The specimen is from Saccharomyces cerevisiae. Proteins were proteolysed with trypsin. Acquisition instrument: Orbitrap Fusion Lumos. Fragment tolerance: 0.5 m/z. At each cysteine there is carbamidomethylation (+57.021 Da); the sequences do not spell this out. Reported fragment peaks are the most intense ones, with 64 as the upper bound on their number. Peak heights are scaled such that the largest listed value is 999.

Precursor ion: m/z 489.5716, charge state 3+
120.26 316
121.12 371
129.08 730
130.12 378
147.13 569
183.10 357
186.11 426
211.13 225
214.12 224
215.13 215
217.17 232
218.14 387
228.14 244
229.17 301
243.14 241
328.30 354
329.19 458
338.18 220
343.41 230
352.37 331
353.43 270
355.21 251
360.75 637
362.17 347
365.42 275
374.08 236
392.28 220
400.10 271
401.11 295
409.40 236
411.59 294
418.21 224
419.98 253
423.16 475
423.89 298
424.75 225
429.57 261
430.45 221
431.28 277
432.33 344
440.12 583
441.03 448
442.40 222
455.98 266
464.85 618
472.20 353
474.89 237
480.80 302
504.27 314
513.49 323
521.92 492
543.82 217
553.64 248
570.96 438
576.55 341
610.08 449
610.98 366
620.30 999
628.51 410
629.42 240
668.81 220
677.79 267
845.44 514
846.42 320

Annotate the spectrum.
y1+ at 147.13, y2+ at 218.14, y4+ at 362.17, y8+ at 845.44, y8++ at 423.16, y10++ at 570.96, y12++ at 677.79, b2+ at 228.14, y1-H2O+ at 129.08, b2-NH3+ at 211.13, b9-H3PO4++ at 504.27, b11-H3PO4++ at 576.55, y6+ or y11++ at 620.30, y8+ 13C at 846.42

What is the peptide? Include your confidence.
LNVNT(ph)PKEEGSAK
Posterior probability: 99%

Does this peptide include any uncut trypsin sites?
n = 1; after K7.

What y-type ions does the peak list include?
y1, y2, y4, y8, y10 and y12.